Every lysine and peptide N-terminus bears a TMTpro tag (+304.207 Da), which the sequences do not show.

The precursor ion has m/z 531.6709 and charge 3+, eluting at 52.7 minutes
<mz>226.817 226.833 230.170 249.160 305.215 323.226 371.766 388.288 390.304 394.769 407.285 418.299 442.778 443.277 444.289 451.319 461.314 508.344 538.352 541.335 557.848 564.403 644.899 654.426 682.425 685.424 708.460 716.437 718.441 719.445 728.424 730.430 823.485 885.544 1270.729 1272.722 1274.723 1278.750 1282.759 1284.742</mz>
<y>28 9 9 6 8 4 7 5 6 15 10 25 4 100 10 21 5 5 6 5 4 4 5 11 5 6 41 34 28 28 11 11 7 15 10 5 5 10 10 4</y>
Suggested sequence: RPLVN[Deamidated]GSLK (secure)
Elemental formula: C59[13C]14H127N15[15N]4O19
Calculated mass: 1591.9907 Da
Intensity explained: 41%
Bond coverage: 5 of 8
Protein: Outer membrane receptor for transport of vitamin B12, E colicins, and bacteriophage BF23 (btuB, Q6MHH3)
Protein positions: 512-520
Taxon: Bdellovibrio bacteriovorus
Precursor neutral mass: 1591.991 Da
Residues whose order the peaks leave open: P2-V4, G6-S7
Assignments: y1 = 451.32 | y2 = 564.40 | y4 = 708.46 | y5 = 823.49 | b1 = 461.31 | b5 = 885.54 | b5++ = 443.28 | y8-H2O++ = 557.85 | b2-NH3 = 541.34 | b3-NH3 = 654.43 | cleaved tag = 305.22

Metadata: The peptides come from proteins digested with trypsin. Which instrument? Orbitrap Fusion Lumos.